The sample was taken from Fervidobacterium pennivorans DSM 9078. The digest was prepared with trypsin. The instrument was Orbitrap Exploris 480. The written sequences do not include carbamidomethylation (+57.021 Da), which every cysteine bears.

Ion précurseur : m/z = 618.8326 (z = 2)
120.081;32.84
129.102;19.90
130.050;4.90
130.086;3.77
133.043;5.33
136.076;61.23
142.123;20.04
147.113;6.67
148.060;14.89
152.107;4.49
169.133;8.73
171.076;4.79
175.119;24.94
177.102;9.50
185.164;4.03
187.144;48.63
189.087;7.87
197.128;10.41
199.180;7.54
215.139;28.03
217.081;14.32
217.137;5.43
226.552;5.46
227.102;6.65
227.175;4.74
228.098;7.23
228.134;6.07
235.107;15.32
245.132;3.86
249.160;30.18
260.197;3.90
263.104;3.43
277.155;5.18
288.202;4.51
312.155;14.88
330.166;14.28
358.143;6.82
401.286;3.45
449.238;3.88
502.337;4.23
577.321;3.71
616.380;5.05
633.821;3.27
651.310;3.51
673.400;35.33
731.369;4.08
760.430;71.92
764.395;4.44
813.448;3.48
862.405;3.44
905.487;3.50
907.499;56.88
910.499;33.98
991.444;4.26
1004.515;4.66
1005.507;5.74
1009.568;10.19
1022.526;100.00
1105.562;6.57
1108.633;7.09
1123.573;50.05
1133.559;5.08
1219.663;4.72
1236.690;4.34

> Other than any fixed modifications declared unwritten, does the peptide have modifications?
No.

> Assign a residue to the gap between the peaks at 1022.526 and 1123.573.
gap=101.047; residue=threonine (T); residue mass=101.048

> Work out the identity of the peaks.
y9 1022.526; y7 760.430; y8 907.499; y10 1123.573; a2 187.144; y6 673.400; imm F 120.081; b2 215.139; y1 175.119; internal-FS 235.107; b3-H2O 312.155; internal-TD 217.081; b3 330.166; b2-H2O 197.128; internal-TD-CO 189.087; internal-LI-CO 199.180; y10-H2O 1105.562; y9-NH3 1005.507; y5 616.380; internal-LI 227.175; y9-H2O 1004.515; y2 288.202; y4 502.337; y3 401.286; internal-DF 263.104

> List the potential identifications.
ITDFSGNTLIR 99%
Probably co-isolated: YLGSTVQVVPHVTSEIK, charge 3, m/z 619.67; its peaks: y1 147.113; y2 260.197; b2 277.155; y5 577.321; y7 813.448; y8 910.499; y9 1009.568; y10 1108.633; y11 1236.690